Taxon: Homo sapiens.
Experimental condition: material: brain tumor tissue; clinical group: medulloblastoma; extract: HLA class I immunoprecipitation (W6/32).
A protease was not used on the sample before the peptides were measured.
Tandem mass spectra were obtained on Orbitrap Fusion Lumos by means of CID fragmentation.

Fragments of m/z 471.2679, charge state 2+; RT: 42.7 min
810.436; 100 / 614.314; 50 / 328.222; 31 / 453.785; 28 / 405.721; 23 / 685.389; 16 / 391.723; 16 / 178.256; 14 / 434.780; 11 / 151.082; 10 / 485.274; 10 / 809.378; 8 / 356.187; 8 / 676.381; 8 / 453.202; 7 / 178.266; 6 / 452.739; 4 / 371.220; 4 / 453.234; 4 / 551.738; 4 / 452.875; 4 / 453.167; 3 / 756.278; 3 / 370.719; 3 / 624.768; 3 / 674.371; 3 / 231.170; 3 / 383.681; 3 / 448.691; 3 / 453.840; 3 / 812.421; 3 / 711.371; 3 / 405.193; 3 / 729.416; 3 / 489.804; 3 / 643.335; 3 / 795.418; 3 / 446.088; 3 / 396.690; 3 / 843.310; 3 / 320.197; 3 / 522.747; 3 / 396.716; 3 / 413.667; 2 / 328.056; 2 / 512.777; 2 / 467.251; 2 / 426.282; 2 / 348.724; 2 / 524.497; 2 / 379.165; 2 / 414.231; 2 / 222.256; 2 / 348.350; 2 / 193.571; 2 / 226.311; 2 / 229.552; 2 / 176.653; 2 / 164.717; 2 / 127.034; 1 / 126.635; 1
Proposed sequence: KAVDAEPVL
Confidence in the match: 98%
Formula: C42H72N10O14
Monoisotopic mass: 940.5229 Da
Share of listed intensity explained: 51%
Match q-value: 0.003
From protein: Suppressor of IKBKE 1 (SIKE1, Q9BRV8)
Residues: 120-128
Neutral mass: 940.521 Da
What each peak is: 810.436 b8, 614.314 b6, 328.222 y3, 405.721 b8(2+), 485.274 b5, 356.187 b7(2+), 231.170 y2, 711.371 b7, 643.335 y6, 795.418 y8-18, 396.716 b8-18(2+), 414.231 b4